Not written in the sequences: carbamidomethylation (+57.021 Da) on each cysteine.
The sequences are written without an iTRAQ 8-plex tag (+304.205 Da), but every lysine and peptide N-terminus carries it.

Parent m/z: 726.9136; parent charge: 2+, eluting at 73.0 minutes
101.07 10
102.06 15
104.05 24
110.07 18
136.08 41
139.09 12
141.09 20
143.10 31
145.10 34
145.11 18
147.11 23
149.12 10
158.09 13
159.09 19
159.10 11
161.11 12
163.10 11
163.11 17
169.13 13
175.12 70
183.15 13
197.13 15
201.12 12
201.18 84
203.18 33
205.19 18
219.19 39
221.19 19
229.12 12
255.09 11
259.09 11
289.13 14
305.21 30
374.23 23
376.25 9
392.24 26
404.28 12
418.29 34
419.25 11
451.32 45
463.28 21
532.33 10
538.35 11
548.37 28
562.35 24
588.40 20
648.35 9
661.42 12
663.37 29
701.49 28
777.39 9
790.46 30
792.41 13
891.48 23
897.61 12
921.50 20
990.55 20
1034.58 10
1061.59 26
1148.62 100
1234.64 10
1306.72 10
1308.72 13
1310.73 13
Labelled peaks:
175.12,y1 +R
419.25,y3 +IM
532.33,y4 +L
663.37,y5 +M
792.41,y6 +E
891.48,y7 +V
990.55,y8 +V
1061.59,y9 +A
392.24,b1 +S
463.28,b2 +A
562.35,b3 +V
661.42,b4 +V
790.46,b5 +E
921.50,b6 +M
1034.58,b7 +L
158.09,y1-NH3
289.13,y2-NH3
102.06,Imm-E
104.05,Imm-M
Leading candidate: SAVVEMLIMR
Probability: 99%
Modifications: only the fixed ones
Molecular formula: C56[13C]7H113N16[15N]O17S2
Monoisotopic mass: 1451.8147 Da
Precursor error: -1.4 ppm
Share of listed intensity explained: 29%
Bonds covered: 8 of 9
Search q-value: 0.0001
Organism: Homo sapiens
Measured neutral mass: 1451.813 Da

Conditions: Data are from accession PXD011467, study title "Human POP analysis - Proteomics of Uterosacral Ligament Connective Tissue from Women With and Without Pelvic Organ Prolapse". Biological source: Homo sapiens. Sample details: material: uterosacral ligament connective tissue. Proteolytic enzyme: trypsin. Instrument: Q Exactive.